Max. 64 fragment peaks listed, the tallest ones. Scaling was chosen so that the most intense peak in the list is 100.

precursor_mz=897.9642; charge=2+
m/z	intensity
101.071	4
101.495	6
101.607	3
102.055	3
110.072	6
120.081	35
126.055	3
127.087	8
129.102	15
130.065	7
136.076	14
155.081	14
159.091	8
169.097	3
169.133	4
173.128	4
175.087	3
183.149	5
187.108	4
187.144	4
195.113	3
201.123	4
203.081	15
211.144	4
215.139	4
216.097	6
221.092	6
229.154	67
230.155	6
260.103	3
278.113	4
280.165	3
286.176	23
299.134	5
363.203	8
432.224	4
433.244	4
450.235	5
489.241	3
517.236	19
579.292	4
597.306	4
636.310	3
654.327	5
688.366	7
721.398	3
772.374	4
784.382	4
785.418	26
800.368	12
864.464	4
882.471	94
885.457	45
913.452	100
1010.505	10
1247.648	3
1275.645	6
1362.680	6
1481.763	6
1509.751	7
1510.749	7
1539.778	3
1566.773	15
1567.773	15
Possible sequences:
1. SSRGEPWLPPPASFGPL, probability 0.99
PTMs: none; Elemental formula: C84H123N21O23; Monoisotopic mass: 1793.9101 Da; Precursor mass error: +2.1 ppm; Cleavages seen: 9 of 16; Protein: Isoform 4 of Myelin-associated oligodendrocyte basic protein (MOBP, Q13875-4); Position in protein: 76-92; Neutral mass: 1793.914 Da; Residues the ladder does not order: S1-E5, P6-W7, P11-A12, P16-L17
Peak assignments:
  102.055 Imm-E
  120.081 Imm-F
  127.087 internal-GP-CO
  155.081 internal-GP
  159.091 Imm-W
  169.097 internal-PA
  195.113 internal-PP
  211.144 y2-H2O
  229.154 y2
  286.176 y3
  363.203 internal-PPPA
  433.244 y4
  450.235 internal-PPPAS
  489.241 a5
  517.236 b5
  597.306 internal-PPPASF
  688.366 y7
  772.374 a7
  785.418 y8
  800.368 b7
  864.464 y9-H2O
  882.471 y9
  885.457 a8
  913.452 b8
  1010.505 b9
  1247.648 a12
  1275.645 b12
  1362.680 b13
  1509.751 b14
  1510.749 b14 iso1
  1566.773 b15
  1567.773 b15 iso1

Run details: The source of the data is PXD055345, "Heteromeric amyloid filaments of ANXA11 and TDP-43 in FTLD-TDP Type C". organism=Homo sapiens. The sample was digested using chymotrypsin. Fragmentation: HCD; instrument: Q Exactive Plus.